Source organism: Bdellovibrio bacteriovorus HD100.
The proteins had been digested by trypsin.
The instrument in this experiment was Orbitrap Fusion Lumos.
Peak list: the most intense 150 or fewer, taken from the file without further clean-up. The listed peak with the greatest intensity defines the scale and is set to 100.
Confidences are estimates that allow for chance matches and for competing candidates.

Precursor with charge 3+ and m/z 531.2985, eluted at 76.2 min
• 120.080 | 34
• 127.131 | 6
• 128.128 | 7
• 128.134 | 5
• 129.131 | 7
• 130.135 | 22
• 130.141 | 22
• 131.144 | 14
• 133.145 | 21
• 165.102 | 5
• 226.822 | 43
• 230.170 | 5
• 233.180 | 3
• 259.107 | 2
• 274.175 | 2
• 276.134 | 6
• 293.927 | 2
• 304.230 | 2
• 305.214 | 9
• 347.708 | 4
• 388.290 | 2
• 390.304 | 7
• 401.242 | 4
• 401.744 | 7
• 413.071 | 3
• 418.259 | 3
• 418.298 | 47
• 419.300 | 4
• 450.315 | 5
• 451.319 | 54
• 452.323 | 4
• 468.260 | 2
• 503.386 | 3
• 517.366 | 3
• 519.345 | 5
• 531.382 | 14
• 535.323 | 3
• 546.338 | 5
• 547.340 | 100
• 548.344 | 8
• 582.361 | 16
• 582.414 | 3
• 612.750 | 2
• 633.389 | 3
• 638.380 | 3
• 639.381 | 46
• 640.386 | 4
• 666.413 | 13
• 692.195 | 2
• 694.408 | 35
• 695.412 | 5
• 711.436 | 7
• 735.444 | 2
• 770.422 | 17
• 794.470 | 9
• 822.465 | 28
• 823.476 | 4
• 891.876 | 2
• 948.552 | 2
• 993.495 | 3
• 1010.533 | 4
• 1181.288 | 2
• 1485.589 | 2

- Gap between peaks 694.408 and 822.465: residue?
  The gap amounts to 128.057; the matching residue is glutamine (Q) at residue mass 128.059.

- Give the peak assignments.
  120.080 imm F, 127.131 tag reporter, 128.128 tag reporter, 128.134 tag reporter, 129.131 tag reporter, 130.135 tag reporter, 130.141 tag reporter, 131.144 tag reporter, 133.145 tag reporter, 276.134 int. FQ, 305.214 cleaved tag, 390.304 a1+, 418.298 b1+, 419.300 b1+ iso1, 451.319 y1+, 452.323 y1+ iso1, 519.345 a2+, 547.340 b2+, 548.344 b2+ iso1, 582.361 y2+, 639.381 y3+, 640.386 y3+ iso1, 666.413 a3+, 694.408 b3+, 695.412 b3+ iso1, 770.422 y4+, 794.470 a4+, 822.465 b4+, 993.495 b6-NH3+, 1010.533 b6+

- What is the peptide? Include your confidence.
  [+304.2071]-LEFQMGMK[+304.2071]
Reliability: 99%

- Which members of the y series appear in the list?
  y1, y2, y3 and y4.

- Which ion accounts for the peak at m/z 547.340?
  m/z 547.340 corresponds to b2+, i.e. the first 2 residues (LE), charge 1+.